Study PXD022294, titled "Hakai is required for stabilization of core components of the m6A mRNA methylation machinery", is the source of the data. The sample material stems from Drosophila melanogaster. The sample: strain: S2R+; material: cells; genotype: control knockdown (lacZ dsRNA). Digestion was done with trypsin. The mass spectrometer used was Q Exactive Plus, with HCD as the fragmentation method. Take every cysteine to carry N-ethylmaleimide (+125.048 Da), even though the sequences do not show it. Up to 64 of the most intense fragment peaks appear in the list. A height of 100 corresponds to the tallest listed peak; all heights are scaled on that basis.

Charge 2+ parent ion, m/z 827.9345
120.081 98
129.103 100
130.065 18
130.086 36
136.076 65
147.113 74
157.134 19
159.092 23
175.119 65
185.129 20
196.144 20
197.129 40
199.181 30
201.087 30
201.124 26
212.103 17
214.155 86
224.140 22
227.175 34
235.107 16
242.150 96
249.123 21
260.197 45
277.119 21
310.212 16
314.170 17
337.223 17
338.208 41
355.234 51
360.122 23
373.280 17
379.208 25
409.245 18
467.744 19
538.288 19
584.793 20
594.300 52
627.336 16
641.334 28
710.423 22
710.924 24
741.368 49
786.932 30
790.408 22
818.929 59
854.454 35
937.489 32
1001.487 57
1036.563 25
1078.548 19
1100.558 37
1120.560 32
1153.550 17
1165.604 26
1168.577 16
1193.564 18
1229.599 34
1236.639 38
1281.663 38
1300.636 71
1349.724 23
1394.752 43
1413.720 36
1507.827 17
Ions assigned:
y1 +R: 175.119
y3 +GF: 379.208
y5 +SQ: 594.300
y6 +F: 741.368
y7 +L: 854.454
y8 +M[Oxidation]: 1001.487
y9 +V: 1100.558
y10 +E: 1229.599
y11 +A: 1300.636
y12 +I: 1413.720
b2 +QL: 242.150
b3 +I: 355.234
y8-CH4SO: 937.489
y9-CH4SO: 1036.563
y10-CH4SO: 1165.604
y11-CH4SO: 1236.639
y12-CH4SO: 1349.724
b2-H2O: 224.140
b3-H2O: 337.223
b3-NH3: 338.208
b4-NH3: 409.245
b5-NH3: 538.288
a2: 214.155
precursor-H2O++: 818.929
internal IA-CO: 157.134
internal IA: 185.129
internal LI-CO: 199.181
internal AE: 201.087
internal LI: 227.175
internal FS: 235.107
internal IAE: 314.170
immonium F: 120.081
Best match: QLIAEVM[Oxidation]LFSQGFR (prob. 0.99)
Elemental formula: C75H119N19O21S
Calculated monoisotopic mass: 1653.8549 Da
Mass error: -0.3 ppm
Source protein: Dynein heavy chain, cytoplasmic (Dhc64C, P37276)
Residues: 2032-2045
Organism: Drosophila melanogaster